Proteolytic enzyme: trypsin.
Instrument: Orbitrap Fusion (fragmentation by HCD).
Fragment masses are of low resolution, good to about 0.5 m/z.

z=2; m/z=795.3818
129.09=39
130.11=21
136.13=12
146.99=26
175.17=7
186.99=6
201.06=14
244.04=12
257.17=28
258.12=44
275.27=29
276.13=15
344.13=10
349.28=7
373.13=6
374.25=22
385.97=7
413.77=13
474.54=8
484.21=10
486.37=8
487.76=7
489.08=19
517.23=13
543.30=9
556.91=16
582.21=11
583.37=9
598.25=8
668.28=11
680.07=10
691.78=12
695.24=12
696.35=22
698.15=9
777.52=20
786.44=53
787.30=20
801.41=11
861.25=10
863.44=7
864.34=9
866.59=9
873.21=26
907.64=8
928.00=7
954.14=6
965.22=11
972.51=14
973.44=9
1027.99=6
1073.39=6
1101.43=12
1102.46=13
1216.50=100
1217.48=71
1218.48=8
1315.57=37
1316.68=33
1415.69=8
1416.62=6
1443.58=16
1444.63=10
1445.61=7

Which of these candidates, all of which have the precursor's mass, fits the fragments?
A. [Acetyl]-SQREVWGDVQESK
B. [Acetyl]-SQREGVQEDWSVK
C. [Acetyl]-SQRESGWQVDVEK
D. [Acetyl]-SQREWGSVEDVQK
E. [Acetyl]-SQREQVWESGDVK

Answer: D ([Acetyl]-SQREWGSVEDVQK). Tally of matched b and y ions: 7 for A, 6 for B, 9 for C, 17 for D and 7 for E.

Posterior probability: 99%
Labelled peaks: 129.09 (y(1)-H2O), 146.99 (y(1)), 257.17 (y(2)-H2O), 258.12 (b(2)), 275.27 (y(2)), 374.25 (y(3)), 385.97 (a(3)), 489.08 (y(4)), 543.30 (b(4)), 786.44 (p-H2O++), 861.25 (y(8)), 873.21 (b(7)), 972.51 (b(8)), 973.44 (b(8) 13C), 1073.39 (a(9)), 1101.43 (b(9)), 1216.50 (b(10)), 1217.48 (b(10) 13C), 1315.57 (b(11)), 1316.68 (b(11) 13C), 1415.69 (a(12)), 1443.58 (b(12)), 1444.63 (b(12) 13C)